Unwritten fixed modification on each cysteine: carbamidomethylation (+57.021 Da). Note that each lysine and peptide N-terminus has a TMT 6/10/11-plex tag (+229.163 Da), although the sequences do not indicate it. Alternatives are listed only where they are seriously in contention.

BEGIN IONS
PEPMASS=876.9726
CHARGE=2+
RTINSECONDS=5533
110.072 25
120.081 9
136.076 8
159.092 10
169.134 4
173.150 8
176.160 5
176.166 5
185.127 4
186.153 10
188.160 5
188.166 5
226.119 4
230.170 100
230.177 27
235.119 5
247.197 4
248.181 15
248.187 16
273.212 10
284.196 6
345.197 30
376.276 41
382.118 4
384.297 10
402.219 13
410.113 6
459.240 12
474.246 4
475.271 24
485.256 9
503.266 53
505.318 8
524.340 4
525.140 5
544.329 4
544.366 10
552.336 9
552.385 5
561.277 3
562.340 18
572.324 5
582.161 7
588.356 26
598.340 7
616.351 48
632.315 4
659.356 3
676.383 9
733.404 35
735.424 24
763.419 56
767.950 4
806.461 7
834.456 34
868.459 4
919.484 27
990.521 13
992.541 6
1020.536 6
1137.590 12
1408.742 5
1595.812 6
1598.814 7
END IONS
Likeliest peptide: DGTLFAWGNGEK (99%)
PTMs: only the fixed ones; Elemental formula: C74[13C]8H123N17[15N]2O23; Explained intensity: 70%; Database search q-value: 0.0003; Taxon: Homo sapiens; Observed mass: 1751.931 Da
Identified fragments: imm F 120.081 | imm W 159.092 | intact tag 230.170 | b1 345.197 | y1 376.276 | b2 402.219 | a3 475.271 | b3-H2O 485.256 | b3 503.266 | y2 505.318 | y3-H2O 544.329 | y3 562.340 | a4 588.356 | b4-H2O 598.340 | b4 616.351 | y4-NH3 659.356 | y4 676.383 | y5 733.404 | a5 735.424 | b5 763.419 | a6 806.461 | b6 834.456 | precursor-NH3++ 868.459 | y6 919.484 | y7 990.521 | a7 992.541 | b7 1020.536 | y8 1137.590 | y11 1408.742

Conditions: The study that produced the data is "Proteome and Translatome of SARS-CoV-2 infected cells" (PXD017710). Material from Homo sapiens was analysed. Sample details: run type: fraction series; material: cells; fraction: 5. Digestion protease: trypsin. The fragmentation method was HCD, and the measurements were made on Q Exactive HF.